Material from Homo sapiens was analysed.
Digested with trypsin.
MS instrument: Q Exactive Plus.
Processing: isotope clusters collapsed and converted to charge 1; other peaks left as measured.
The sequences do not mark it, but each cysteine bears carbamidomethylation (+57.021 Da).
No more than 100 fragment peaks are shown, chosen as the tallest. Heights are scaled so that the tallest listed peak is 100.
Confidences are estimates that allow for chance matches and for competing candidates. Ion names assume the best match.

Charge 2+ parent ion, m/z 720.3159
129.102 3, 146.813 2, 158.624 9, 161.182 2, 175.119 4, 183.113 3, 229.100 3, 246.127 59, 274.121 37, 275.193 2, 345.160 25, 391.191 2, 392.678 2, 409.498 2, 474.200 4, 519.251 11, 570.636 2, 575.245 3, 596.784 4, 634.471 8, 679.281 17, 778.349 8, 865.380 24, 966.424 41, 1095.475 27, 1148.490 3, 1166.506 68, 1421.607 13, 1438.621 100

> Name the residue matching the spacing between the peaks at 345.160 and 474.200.
The distance between the peaks is 129.040, which fits the residue mass of glutamate (E), 129.043.

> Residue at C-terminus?
R (arginine).

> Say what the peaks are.
175.119 -> y1; 246.127 -> a2; 274.121 -> b2; 345.160 -> b3; 391.191 -> y3; 474.200 -> b4; 519.251 -> y5; 575.245 -> b5; 679.281 -> y6; 778.349 -> y7; 865.380 -> y8; 966.424 -> y9; 1095.475 -> y10; 1148.490 -> y11-H2O; 1166.506 -> y11

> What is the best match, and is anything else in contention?
CLAETSVCGATDR
Probability correct: 99%

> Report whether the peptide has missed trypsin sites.
No, none.

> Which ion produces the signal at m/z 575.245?
m/z 575.245 is b5: the first 5 residues (CLAET), charge 1+.